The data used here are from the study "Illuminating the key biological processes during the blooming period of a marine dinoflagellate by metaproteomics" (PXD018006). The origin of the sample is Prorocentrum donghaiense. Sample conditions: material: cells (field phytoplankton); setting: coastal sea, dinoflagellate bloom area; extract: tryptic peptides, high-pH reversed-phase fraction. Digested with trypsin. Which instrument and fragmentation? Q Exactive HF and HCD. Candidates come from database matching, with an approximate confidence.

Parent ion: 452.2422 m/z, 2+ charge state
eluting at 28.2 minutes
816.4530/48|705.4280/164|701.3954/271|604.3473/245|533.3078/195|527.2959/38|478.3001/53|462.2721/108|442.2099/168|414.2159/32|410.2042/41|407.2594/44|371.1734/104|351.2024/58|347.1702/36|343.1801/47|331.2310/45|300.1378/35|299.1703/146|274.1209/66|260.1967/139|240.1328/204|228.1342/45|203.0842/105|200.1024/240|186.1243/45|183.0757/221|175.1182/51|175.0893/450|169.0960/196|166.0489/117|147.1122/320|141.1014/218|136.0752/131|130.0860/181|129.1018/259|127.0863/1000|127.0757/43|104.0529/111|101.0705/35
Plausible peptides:
1. AMPAAMALK - 0.99
Error: -2.1 ppm | Matched intensity: 59% | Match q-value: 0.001 | Precursor neutral mass: 902.470 Da | Order taken from the database: A1-M2
Fragment assignments: 147.1122 = y1 +K; 260.1967 = y2 +L; 331.2310 = y3 +A; 462.2721 = y4 +M; 533.3078 = y5 +A; 604.3473 = y6 +A; 701.3954 = y7 +P; 351.2024 = y7^2; 203.0842 = b2 +AM; 300.1378 = b3 +P; 371.1734 = b4 +A; 442.2099 = b5 +A; 129.1018 = y1-H2O; 130.0860 = y1-NH3; 175.0893 = a2; 343.1801 = a4; 414.2159 = a5; 141.1014 = internal PA-CO; 169.0960 = internal PA; 240.1328 = internal PAA; 274.1209 = internal AAM; 104.0529 = imm M